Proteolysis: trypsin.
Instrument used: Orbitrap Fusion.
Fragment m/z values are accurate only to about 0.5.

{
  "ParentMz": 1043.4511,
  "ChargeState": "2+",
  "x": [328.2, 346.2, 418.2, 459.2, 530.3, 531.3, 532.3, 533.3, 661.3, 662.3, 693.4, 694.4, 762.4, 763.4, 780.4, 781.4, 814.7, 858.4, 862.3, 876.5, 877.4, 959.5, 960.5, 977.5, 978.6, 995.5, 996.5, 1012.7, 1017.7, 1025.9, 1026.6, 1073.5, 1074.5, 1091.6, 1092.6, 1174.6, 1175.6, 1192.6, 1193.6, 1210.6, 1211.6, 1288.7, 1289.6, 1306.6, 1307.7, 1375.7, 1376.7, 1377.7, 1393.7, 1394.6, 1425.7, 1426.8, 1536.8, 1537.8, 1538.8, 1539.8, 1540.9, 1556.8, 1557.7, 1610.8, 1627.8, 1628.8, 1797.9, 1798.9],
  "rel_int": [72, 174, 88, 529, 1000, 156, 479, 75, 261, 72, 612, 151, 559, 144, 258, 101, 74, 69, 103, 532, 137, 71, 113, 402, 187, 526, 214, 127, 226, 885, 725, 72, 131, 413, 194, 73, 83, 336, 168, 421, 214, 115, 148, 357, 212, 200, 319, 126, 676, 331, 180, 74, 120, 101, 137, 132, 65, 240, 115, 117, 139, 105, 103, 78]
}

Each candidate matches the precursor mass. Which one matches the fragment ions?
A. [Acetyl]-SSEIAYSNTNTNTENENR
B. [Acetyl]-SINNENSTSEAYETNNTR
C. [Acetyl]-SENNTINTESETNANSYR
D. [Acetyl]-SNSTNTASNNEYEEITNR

Answer: A

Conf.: 0.99
Ion assignments: b3-H2O (328.2) | b3 (346.2) | y3 (418.2) | b4 (459.2) | b5 (530.3) | b5 iso1 (531.3) | y4 (532.3) | y4 iso1 (533.3) | y5 (661.3) | y5 iso1 (662.3) | b6 (693.4) | b6 iso1 (694.4) | y6 (762.4) | y6 iso1 (763.4) | b7 (780.4) | b7 iso1 (781.4) | y14 2+ (814.7) | y7-H2O (858.4) | y7 (876.5) | y8-H2O (959.5) | y8-NH3 (960.5) | y8 (977.5) | y8 iso1 (978.6) | b9 (995.5) | b9 iso1 (996.5) | y9-H2O (1073.5) | y9-NH3 (1074.5) | y9 (1091.6) | y10-H2O (1174.6) | y10-NH3 (1175.6) | y10 (1192.6) | b11 (1210.6) | b11 iso1 (1211.6) | y11-H2O (1288.7) | y11-NH3 (1289.6) | y11 (1306.6) | y11 iso1 (1307.7) | y12-H2O (1375.7) | y12-NH3 (1376.7) | y12-NH3 iso1 (1377.7) | y12 (1393.7) | y12 iso1 (1394.6) | b13 (1425.7) | b13 iso1 (1426.8) | b14-H2O (1536.8) | y13-H2O (1538.8) | y13-H2O iso1 (1539.8) | y13 (1556.8) | y13 iso1 (1557.7) | y14-NH3 (1610.8) | y14 (1627.8) | y14 iso1 (1628.8) | b16 (1797.9) | b16 iso1 (1798.9)